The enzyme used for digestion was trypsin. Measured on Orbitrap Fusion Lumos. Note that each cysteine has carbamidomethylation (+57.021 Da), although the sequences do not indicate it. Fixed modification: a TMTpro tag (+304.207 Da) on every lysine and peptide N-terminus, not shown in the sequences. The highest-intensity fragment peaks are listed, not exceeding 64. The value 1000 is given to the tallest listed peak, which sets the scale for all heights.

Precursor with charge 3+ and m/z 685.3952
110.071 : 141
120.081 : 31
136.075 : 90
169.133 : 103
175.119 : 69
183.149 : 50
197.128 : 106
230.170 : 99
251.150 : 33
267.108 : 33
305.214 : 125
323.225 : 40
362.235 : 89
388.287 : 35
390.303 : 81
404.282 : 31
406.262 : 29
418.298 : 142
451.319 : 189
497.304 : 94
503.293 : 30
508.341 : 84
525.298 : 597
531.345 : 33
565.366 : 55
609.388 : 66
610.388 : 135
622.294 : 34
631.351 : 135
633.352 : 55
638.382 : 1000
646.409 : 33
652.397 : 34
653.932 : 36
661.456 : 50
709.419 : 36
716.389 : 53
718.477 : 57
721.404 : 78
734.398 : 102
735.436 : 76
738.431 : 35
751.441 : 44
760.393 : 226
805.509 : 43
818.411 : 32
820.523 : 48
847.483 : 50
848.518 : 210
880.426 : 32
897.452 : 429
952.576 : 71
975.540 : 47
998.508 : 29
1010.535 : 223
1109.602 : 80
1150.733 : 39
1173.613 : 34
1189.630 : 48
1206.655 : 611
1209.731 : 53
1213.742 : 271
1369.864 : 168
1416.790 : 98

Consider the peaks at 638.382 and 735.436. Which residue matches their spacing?
Peak-to-peak difference 97.054; matches proline (P), residue mass 97.053.

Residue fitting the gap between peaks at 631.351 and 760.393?
A gap of 129.042 fits glutamate (E), residue mass 129.043.

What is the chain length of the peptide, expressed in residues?
Length: 15 residues.

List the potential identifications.
GYIPIPVIHEQNITR (confidence 0.99)

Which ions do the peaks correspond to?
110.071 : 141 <imm. H>
120.081 : 31 <?>
136.075 : 90 <imm. Y>
169.133 : 103 <PV-CO internal>
175.119 : 69 <y1>
183.149 : 50 <?>
197.128 : 106 <PV internal>
230.170 : 99 <?>
251.150 : 33 <IH internal>
267.108 : 33 <HE internal>
305.214 : 125 <cleaved tag>
323.225 : 40 <?>
362.235 : 89 <b1>
388.287 : 35 <?>
390.303 : 81 <?>
404.282 : 31 <?>
406.262 : 29 <?>
418.298 : 142 <?>
451.319 : 189 <?>
497.304 : 94 <a2>
503.293 : 30 <y4>
508.341 : 84 <?>
525.298 : 597 <b2>
531.345 : 33 <?>
565.366 : 55 <?>
609.388 : 66 <?>
610.388 : 135 <a3>
622.294 : 34 <?>
631.351 : 135 <y5>
633.352 : 55 <?>
638.382 : 1000 <b3>
646.409 : 33 <?>
652.397 : 34 <?>
653.932 : 36 <?>
661.456 : 50 <?>
709.419 : 36 <?>
716.389 : 53 <?>
718.477 : 57 <?>
721.404 : 78 <?>
734.398 : 102 <?>
735.436 : 76 <b4>
738.431 : 35 <?>
751.441 : 44 <?>
760.393 : 226 <y6>
805.509 : 43 <?>
818.411 : 32 <?>
820.523 : 48 <a5>
847.483 : 50 <?>
848.518 : 210 <b5>
880.426 : 32 <y7-NH3>
897.452 : 429 <y7>
952.576 : 71 <?>
975.540 : 47 <?>
998.508 : 29 <?>
1010.535 : 223 <y8>
1109.602 : 80 <y9>
1150.733 : 39 <?>
1173.613 : 34 <?>
1189.630 : 48 <y10-NH3>
1206.655 : 611 <y10>
1209.731 : 53 <?>
1213.742 : 271 <?>
1369.864 : 168 <?>
1416.790 : 98 <y12>

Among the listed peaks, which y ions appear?
y1, y4, y5, y6, y7, y8, y9, y10 and y12.

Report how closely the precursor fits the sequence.
The theoretical value, m/z 685.3954, yields a relative error of -0.4 ppm.